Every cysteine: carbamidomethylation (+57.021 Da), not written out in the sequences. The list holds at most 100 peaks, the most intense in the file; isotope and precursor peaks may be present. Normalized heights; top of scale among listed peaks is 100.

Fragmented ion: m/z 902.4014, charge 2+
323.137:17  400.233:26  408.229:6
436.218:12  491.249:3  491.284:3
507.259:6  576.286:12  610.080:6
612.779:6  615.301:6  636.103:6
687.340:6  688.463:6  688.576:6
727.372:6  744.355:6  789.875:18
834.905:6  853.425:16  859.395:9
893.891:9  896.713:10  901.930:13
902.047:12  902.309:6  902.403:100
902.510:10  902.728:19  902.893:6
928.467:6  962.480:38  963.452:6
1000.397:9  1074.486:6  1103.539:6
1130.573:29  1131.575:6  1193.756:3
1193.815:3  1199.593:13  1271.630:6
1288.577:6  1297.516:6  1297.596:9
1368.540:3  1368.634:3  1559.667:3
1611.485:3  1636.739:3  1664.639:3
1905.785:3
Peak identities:
y3: 400.233
y8: 962.480
y10: 1130.573
y14++: 789.875
b3: 323.137
b4: 436.218
b5: 507.259
y11-H3PO4: 1199.593
b6-H3PO4: 576.286
b10-H3PO4: 928.467
a4: 408.229
prec-H3PO4++: 853.425
prec-NH3++: 893.891
y10 isotope: 1131.575
Rank 1: (pyro)-QNPLAS(ph)PAPSYSQPQR (0.99)
Modified residues: cyclisation to pyroglutamate on the N-terminus and phosphorylation on S6
Calculated mass: 1802.7989 Da
Mass error: -5.9 ppm
Explained intensity: 39%
Bonds covered: 7 of 15
Neutral mass: 1802.788 Da
Order not fixed by the main ion series: Q1-N2, P7-A8, P9-Q13, P14-R16

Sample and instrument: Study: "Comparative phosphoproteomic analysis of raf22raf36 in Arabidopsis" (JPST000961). The sample was prepared from Arabidopsis thaliana. Phosphopeptide-enriched protein digests from Arabidopsis plants analysed by LC-MS/MS on a TripleTOF 5600. Proteolysis: trypsin. The spectra were recorded on TripleTOF 5600.